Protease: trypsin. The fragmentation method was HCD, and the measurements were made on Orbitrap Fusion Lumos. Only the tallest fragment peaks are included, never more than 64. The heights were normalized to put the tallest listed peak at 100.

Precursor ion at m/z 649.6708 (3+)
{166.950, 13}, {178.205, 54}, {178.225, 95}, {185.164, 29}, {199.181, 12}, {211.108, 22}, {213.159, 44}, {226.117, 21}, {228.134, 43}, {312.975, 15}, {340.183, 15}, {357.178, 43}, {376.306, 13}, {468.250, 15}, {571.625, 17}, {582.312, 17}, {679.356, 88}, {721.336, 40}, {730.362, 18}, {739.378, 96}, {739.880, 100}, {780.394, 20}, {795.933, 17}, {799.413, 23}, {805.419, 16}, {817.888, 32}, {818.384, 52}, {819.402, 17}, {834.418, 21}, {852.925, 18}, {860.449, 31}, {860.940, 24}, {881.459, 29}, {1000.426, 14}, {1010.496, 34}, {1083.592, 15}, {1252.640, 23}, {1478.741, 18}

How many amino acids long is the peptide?
Residue count: 15.

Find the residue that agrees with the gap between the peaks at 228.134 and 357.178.
Peak-to-peak difference 129.044; matches glutamate (E), residue mass 129.043.

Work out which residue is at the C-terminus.
Arginine, written R.

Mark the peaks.
582.312 [y4] | 679.356 [y5] | 340.183 [y5(2+)] | 780.394 [y6] | 881.459 [y7] | 1010.496 [y8] | 1252.640 [y9] | 739.378 [y11(2+)] | 795.933 [y12(2+)] | 860.449 [y13(2+)] | 228.134 [b2] | 357.178 [b3] | 730.362 [y11-H2O(2+)] | 211.108 [b2-NH3] | 226.117 [internal PQ] | 468.250 [internal QEIP] | 739.880 [y11(2+) 13C]

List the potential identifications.
VQEIPQK[+114.0429]ETTPFYPR (confident, 99%)

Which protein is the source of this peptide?
GDP-mannose 4,6 dehydratase (GMDS, O60547), residues 162 to 176.